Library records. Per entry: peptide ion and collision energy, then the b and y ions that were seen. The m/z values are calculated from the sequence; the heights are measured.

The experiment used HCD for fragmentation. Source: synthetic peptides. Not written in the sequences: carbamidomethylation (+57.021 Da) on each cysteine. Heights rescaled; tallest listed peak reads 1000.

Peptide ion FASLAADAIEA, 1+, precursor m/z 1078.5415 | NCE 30
676.330 ... 1000 (b7) / 747.367 ... 644 (b8) / 490.266 ... 563 (b5) / 306.145 ... 529 (b3) /
219.113 ... 368 (b2) / 561.303 ... 368 (b6) / 419.229 ... 230 (b4) / 589.283 ... 207 (y6) /
660.320 ... 138 (y7) / 860.451 ... 115 (b9)

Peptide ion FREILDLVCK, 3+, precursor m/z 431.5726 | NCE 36
307.143 ... 1000 (y2) / 433.219 ... 780 (b3) / 546.303 ... 760 (b4) / 406.212 ... 420 (y3) /
774.414 ... 350 (b6) / 519.296 ... 280 (y4) / 634.323 ... 250 (y5) / 304.177 ... 200 (b2) /
147.113 ... 140 (y1) / 659.388 ... 90 (b5) / 217.113 ... 30 (b3^2) / 747.407 ... 20 (y6)

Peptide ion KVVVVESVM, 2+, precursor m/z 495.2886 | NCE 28
150.058 ... 1000 (y1) / 741.451 ... 570 (b7) / 840.519 ... 440 (b8) / 525.376 ... 250 (b5) /
654.419 ... 190 (b6) / 249.127 ... 170 (y2) / 426.307 ... 150 (b4) / 327.239 ... 90 (b3) /
371.229 ... 70 (b7^2) / 465.201 ... 70 (y4) / 327.713 ... 30 (b6^2) / 336.159 ... 30 (y3) /
564.270 ... 20 (y5) / 228.171 ... 10 (b2)

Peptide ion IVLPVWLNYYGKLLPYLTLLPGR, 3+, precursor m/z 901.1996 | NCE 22
1188.678 ... 1000 (y20^2) / 1029.609 ... 849 (y9) / 213.160 ... 493 (b2) / 515.308 ... 452 (y9^2) /
1245.220 ... 329 (y21^2) / 780.453 ... 315 (b13^2) / 836.995 ... 301 (b14^2) / 326.244 ... 247 (b3) /
329.193 ... 164 (y3) / 656.409 ... 151 (y6) / 442.277 ... 137 (y4) / 1090.617 ... 110 (y18^2) /
1672.983 ... 96 (b14) / 941.035 ... 82 (y16^2) / 555.361 ... 68 (y5) / 708.444 ... 68 (b6) /
769.493 ... 68 (y7) / 997.577 ... 68 (y17^2) / 522.365 ... 55 (b5) / 723.911 ... 55 (b12^2) /
802.482 ... 55 (y14^2) / 1023.595 ... 55 (b17^2) / 571.850 ... 41 (y10^2) / 821.528 ... 41 (b7) /
884.014 ... 41 (y15^2) / 1140.151 ... 41 (y19^2) / 1142.693 ... 41 (y10) / 1187.203 ... 41 (b20^2) /
692.440 ... 27 (y12^2) / 720.951 ... 27 (y13^2) / 932.556 ... 27 (y8) / 967.053 ... 27 (b16^2) /
1074.119 ... 27 (b18^2) / 1294.754 ... 27 (y22^2)

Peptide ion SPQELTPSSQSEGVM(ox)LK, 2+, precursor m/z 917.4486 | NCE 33
1178.572 ... 1000 (y11) / 442.193 ... 800 (b4) / 555.277 ... 370 (b5) / 1279.620 ... 350 (y12) /
656.325 ... 240 (b6) / 563.322 ... 190 (y5) / 407.232 ... 180 (y3) / 313.151 ... 170 (b3) /
185.092 ... 160 (b2) / 779.397 ... 120 (y7) / 1392.704 ... 120 (y13) / 692.365 ... 70 (y6) /
994.487 ... 70 (y9) / 1081.519 ... 70 (y10) / 1521.746 ... 60 (y14) / 147.113 ... 50 (y1) /
260.197 ... 50 (y2) / 589.790 ... 50 (y11^2) / 454.231 ... 40 (y8^2) / 640.314 ... 40 (y12^2) /
907.455 ... 40 (y8) / 506.301 ... 30 (y4) / 1142.532 ... 20 (b11) / 873.933 ... 10 (y16^2) /
1649.805 ... 10 (y15)

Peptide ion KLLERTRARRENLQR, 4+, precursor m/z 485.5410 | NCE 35
427.606 ... 1000 (b10^3) / 485.950 ... 544 (y11^3) / 604.354 ... 474 (y14^3) / 566.659 ... 333 (y13^3) /
659.347 ... 246 (y5) / 175.119 ... 228 (y1) / 589.015 ... 175 (b14^3) / 408.228 ... 123 (y6^2) /
449.285 ... 88 (b7^2) / 521.797 ... 88 (y8^2) / 530.305 ... 88 (y4) / 484.313 ... 70 (b4) /
562.854 ... 70 (b9^2) / 400.234 ... 53 (y9^3) / 242.186 ... 35 (b2) / 416.262 ... 35 (y3) /
433.917 ... 35 (y10^3) / 508.634 ... 35 (b12^3) / 528.964 ... 35 (y12^3) / 303.178 ... 18 (y2)

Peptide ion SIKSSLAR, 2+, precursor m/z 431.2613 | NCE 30
533.304 ... 1000 (y5) / 661.399 ... 870 (y6) / 331.203 ... 490 (y6^2) / 175.119 ... 170 (y1) /
446.272 ... 170 (y4) / 201.123 ... 130 (b2) / 687.404 ... 60 (b7) / 387.745 ... 50 (y7^2) /
359.240 ... 40 (y3) / 416.250 ... 40 (b4) / 246.156 ... 20 (y2)

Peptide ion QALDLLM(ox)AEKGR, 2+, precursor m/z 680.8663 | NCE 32
175.119 ... 1000 (y1) / 707.350 ... 800 (y6) / 360.235 ... 700 (y3) / 560.315 ... 700 (y5) /
1048.546 ... 700 (y9) / 200.103 ... 600 (b2) / 820.435 ... 600 (y7) / 232.140 ... 500 (y2) /
313.187 ... 400 (b3) / 933.519 ... 400 (y8) / 1161.630 ... 400 (y10) / 428.214 ... 300 (b4) /
467.263 ... 300 (y8^2) / 581.318 ... 300 (y10^2) / 410.721 ... 200 (y7^2) / 489.278 ... 200 (y4) /
616.837 ... 200 (y11^2) / 801.417 ... 200 (b7) / 1232.667 ... 200 (y11)